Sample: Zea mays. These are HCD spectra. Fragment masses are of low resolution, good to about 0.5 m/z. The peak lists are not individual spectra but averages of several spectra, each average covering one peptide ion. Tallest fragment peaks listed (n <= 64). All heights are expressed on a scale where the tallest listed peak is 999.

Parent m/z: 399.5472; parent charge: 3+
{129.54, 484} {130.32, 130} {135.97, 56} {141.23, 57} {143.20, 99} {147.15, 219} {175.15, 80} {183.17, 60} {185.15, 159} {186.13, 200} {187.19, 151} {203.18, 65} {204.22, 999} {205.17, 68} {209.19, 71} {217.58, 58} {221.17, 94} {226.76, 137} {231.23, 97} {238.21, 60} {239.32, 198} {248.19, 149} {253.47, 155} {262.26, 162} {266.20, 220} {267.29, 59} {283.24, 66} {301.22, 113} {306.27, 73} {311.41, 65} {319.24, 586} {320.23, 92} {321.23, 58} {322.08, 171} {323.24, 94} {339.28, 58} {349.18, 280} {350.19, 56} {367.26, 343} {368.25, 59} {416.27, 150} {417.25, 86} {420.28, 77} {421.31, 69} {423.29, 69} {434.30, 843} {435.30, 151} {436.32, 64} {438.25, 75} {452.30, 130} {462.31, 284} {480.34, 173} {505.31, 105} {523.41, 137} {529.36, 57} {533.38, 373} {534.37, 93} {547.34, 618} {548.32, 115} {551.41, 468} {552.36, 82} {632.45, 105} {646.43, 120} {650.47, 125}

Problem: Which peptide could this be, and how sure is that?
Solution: GAHTIAVIDDGK
ID confidence: 99%

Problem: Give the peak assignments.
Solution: 147.15 = y1 +K, 204.22 = y2 +G, 319.24 = y3 +D, 434.30 = y4 +D, 547.34 = y5 +I, 646.43 = y6 +V, 266.20 = b3 +GAH, 367.26 = b4 +T, 480.34 = b5 +I, 551.41 = b6 +A, 650.47 = b7 +V, 301.22 = y3-H2O, 529.36 = y5-H2O, 248.19 = b3-H2O, 462.31 = b5-H2O, 533.38 = b6-H2O, 632.45 = b7-H2O, 238.21 = a3, 339.28 = a4, 452.30 = a5, 368.25 = b4+i, 435.30 = y4+i, 534.37 = b6-H2O+i, 548.32 = y5+i, 552.36 = b6+i

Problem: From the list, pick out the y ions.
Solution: y1, y2, y3, y4, y5 and y6.

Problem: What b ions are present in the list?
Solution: b3, b4, b5, b6 and b7.